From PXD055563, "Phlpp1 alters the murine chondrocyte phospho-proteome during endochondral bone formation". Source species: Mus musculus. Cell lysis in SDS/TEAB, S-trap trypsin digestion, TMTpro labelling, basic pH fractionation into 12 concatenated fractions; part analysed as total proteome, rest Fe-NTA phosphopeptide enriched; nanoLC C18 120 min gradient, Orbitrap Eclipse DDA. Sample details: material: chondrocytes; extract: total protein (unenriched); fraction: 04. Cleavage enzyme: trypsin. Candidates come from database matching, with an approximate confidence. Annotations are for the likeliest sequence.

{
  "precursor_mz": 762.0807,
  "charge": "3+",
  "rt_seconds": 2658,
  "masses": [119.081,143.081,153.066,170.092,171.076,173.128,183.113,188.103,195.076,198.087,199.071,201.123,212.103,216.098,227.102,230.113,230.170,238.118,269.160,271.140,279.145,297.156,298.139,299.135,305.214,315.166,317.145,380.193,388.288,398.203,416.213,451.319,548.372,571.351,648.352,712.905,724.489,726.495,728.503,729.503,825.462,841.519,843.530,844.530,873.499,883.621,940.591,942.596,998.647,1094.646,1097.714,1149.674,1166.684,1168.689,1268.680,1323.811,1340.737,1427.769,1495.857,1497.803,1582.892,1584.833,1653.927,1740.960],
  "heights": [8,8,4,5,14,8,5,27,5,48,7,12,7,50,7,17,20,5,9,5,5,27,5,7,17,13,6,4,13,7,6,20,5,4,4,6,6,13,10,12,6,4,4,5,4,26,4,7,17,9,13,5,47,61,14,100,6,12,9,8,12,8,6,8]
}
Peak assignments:
451.319 y1 +K(+304.21)
883.621 y2 +K(+304.21)
998.647 y3 +D
1097.714 y4 +V
1323.811 y6 +PE
1495.857 y8 +GD
1582.892 y9 +S
1653.927 y10 +A
1740.960 y11 +S
216.098 b2 +NT
315.166 b3 +V
416.213 b4 +T
198.087 b2-H2O
199.071 b2-NH3
297.156 b3-H2O
298.139 b3-NH3
398.203 b4-H2O
188.103 a2
173.128 int. TV-CO
183.113 int. TV-H2O
201.123 int. TV
212.103 int. TQ-H2O
227.102 int. PE
230.113 int. TQ
299.135 int. TQS-H2O
317.145 int. TQS
873.499 int. PEVDK(+304.21)
305.214 cleaved tag
Matches:
#1 NTVTQSASGDPEVDK(+304.21)K(+304.21) (99%)
Formula: C84[13C]14H164N22[15N]4O35
Calculated monoisotopic mass: 2283.2203 Da
Precursor mass error: -0.0 ppm
Intensity explained: 57%
Source protein: Eukaryotic translation initiation factor 2A (Eif2a, Q8BJW6)
Location: 517-532
Taxon: Mus musculus
Observed mass: 2283.220 Da